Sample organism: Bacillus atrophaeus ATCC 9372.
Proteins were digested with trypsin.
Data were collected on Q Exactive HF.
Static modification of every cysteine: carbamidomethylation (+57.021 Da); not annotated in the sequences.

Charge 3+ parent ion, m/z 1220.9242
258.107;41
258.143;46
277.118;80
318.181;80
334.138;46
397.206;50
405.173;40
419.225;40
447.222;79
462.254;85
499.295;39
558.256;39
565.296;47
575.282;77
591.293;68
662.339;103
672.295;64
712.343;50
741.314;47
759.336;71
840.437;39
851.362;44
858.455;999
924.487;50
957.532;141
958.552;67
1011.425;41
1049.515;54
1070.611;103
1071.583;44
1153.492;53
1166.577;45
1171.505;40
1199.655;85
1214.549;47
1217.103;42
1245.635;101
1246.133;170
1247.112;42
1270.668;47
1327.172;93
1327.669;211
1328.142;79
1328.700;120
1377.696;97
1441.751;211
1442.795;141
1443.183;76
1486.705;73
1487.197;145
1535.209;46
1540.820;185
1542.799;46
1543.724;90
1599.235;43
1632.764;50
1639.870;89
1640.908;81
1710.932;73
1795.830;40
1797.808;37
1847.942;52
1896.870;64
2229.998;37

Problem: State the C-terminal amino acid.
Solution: That is lysine (K).

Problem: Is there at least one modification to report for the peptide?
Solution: Nope.

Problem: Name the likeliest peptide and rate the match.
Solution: LGFEQNSMTYGTYASYHAVVNGAELVPVAESVEK
Est. probability: 99%

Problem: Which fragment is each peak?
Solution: 462.254 y4; 591.293 y5; 662.339 y6; 858.455 y8; 957.532 y9; 1070.611 y10; 1199.655 y11; 1270.668 y12; 1441.751 y14; 1540.820 y15; 1639.870 y16; 1710.932 y17; 924.487 y18++; 1166.577 y22++; 1217.103 y23++; 1245.635 y24++; 1327.172 y25++; 1377.696 y26++; 1443.183 y27++; 1486.705 y28++; 1543.724 y29++; 318.181 b3; 447.222 b4; 575.282 b5; 1171.505 b10; 1011.425 b18++; 258.143 y2-H2O; 840.437 y8-H2O; 1535.209 y29-NH3++; 1599.235 y30-NH3++; 558.256 b5-NH3; 672.295 b6-NH3; 759.336 b7-NH3; 1153.492 b10-H2O; 419.225 a4; 258.107 internal EQ; 277.118 internal FE; 334.138 internal GFE; 397.206 internal PVAE; 405.173 internal FEQ; 1246.133 y24++ 13C; 1327.669 y25++ 13C; 1487.197 y28++ 13C

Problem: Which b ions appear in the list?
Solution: b3, b4, b5, b10 and b18.

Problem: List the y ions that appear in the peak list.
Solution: y4, y5, y6, y8, y9, y10, y11, y12, y14, y15, y16, y17, y18, y22, y23, y24, y25, y26, y27, y28 and y29.

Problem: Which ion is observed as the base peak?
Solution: The ion observed at m/z 858.455 is y8. It represents the last 8 residues (PVAESVEK), charge 1+.

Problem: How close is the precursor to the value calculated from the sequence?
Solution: The error is +1.5 ppm, given a calculated m/z of 1220.9224.